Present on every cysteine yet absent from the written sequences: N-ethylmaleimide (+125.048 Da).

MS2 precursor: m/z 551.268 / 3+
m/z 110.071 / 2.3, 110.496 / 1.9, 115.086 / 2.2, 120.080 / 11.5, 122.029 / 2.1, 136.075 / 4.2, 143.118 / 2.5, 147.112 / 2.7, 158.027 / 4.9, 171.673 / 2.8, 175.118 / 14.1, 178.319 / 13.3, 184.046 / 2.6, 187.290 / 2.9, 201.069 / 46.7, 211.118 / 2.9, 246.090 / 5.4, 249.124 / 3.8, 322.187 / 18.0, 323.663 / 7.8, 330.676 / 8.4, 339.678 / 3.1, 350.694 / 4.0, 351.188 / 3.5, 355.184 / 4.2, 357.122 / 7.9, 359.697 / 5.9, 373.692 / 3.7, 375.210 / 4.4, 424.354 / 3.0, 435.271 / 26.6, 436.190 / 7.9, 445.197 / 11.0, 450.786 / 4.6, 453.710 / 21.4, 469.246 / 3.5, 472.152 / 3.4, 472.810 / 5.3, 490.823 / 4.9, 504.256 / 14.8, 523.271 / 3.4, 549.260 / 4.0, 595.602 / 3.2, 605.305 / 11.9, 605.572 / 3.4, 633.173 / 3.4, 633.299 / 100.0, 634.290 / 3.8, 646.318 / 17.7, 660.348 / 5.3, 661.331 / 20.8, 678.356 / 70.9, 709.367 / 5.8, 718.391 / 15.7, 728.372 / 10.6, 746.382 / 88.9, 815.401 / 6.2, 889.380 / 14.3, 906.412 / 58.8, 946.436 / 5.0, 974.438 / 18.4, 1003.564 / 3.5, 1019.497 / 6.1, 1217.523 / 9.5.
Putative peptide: ARFEELCQDLFR
Estimated probability: 99%
PTMs: only the fixed ones
Formula: C73H110N20O22S
Theoretical neutral mass: 1650.7824 Da
Share of listed intensity explained: 73%
Bond coverage: 8 of 11
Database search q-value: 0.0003
Neutral mass: 1650.782 Da
Order taken from the database: A1-F3, Q8-D9
Identified fragments:
- imm(F), 120.080
- y1, 175.118
- b2-17, 211.118
- y2, 322.187
- y5-18^2, 330.676
- y5^2, 339.678
- int CQ, 357.122
- b6^2, 373.692
- b3, 375.210
- y3, 435.271
- y6-17^2, 445.197
- y6^2, 453.710
- int CQD, 472.152
- b4, 504.256
- a5, 605.305
- b5, 633.299
- y5-18, 660.348
- y5-17, 661.331
- y5, 678.356
- a6, 718.391
- b6-18, 728.372
- b6, 746.382
- y6-17, 889.380
- y6, 906.412
- b7, 974.438
- y7, 1019.497
- b9, 1217.523

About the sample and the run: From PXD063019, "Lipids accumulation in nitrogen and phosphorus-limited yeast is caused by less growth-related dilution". Species listed for the study: Yarrowia lipolytica and Rhodotorula toruloides. Cryomilled cells lysed in SDS, reduced, NEM-alkylated, methanol-chloroform precipitated, UPS2 spiked, LysC/trypsin digested, medium-pH reverse-phase fractionated into 24 fractions; label-free DDA on nLC-1200 with Orbitrap Fusion Lumos, 90-min gradient. Recorded for this sample: strain: IFO0880; material: cells; method: label-free data-dependent acquisition, Orbitrap Fusion Lumos. Peptides were produced with trypsin as the protease. Fragmentation type: HCD.